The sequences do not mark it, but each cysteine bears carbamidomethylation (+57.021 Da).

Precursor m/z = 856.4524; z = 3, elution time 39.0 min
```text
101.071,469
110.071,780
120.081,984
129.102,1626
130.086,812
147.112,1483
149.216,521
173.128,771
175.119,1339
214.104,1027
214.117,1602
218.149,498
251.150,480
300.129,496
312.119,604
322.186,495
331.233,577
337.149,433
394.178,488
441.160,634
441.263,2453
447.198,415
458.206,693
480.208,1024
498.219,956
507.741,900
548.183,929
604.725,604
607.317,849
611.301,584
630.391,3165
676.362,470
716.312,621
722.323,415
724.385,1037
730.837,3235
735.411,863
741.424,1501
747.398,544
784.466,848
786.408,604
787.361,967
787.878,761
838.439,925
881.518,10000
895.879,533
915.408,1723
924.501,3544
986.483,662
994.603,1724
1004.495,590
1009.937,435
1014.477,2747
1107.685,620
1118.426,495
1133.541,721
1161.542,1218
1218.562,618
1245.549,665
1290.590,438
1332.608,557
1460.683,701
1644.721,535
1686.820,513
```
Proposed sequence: RAACQEAQVFGNQLIPPNAQVKK (very strong, 99%)
Elemental formula: C111H183N35O33S
Calculated mass: 2566.3438 Da
Error: -3.3 ppm
Matched intensity: 53%
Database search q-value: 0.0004
Source protein: Acylglycerol kinase, mitochondrial (AGK, Q53H12)
Taxon: Homo sapiens
Observed mass: 2566.335 Da
Order not fixed by the main ion series: R1-E6, P17-K22
Explained peaks: y1 147.112 | y7 784.466 | y8 881.518 | y8 2+ 441.263 | y9 994.603 | y10 1107.685 | b6 716.312 | b7 2+ 394.178 | b8 915.408 | b8 2+ 458.206 | b9 1014.477 | b9 2+ 507.741 | b10 1161.542 | b11 1218.562 | b12 1332.608 | b13 2+ 730.837 | b15 1686.820 | y1-H2O 129.102 | y1-NH3 130.086 | b13-NH3 2+ 722.323 | a9 986.483 | GNQ internal 300.129 | FGNQ internal 447.198 | PPNAQV internal 607.317 | imm(Q) 101.071 | imm(F) 120.081

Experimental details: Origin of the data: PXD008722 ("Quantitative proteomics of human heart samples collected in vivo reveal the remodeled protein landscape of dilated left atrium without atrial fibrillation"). Organism(s): Homo sapiens. Recorded for this sample: material: right atrium biopsy; clinical group: mitral valve regurgitation; fraction: 4. Proteolysis: trypsin. Run on Q Exactive, fragmented with HCD.